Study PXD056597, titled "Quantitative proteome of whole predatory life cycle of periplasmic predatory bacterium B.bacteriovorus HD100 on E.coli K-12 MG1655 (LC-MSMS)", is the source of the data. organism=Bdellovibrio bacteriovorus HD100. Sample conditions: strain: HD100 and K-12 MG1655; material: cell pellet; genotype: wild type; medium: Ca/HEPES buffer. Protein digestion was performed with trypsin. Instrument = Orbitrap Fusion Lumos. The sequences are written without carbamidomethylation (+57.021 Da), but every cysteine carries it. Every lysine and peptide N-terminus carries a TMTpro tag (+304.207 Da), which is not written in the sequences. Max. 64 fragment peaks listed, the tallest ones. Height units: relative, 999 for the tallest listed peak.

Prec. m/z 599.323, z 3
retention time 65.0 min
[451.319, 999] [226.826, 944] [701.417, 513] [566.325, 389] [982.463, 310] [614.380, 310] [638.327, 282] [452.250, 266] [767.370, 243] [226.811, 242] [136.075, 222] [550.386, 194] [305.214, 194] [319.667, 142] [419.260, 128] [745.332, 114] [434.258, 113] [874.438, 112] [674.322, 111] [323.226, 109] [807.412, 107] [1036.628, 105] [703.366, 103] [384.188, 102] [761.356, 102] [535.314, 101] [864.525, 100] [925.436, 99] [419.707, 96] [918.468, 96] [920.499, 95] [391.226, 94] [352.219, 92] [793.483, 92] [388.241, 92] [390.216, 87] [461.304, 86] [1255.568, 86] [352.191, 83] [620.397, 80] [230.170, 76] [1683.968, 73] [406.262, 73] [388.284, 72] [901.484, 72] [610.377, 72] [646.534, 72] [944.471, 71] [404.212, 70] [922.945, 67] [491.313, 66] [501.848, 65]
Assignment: M(+15.99)WEASGLSYK
Confidence: confident, 99%
Modifications: oxidation on M1
Elemental formula: C69[13C]14H128N14[15N]4O23S
Calculated monoisotopic mass: 1794.9472 Da
Explained intensity: 41%
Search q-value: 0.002
Species: Bdellovibrio bacteriovorus
Stretches of unproven order: A4-S5
Peak assignments:
451.319: y1
614.380: y2
701.417: y3
452.250: b1
638.327: b2
767.370: b3
925.436: b5
982.463: b6
918.468: b6-CH4SO
136.075: imm Y
305.214: cleaved tag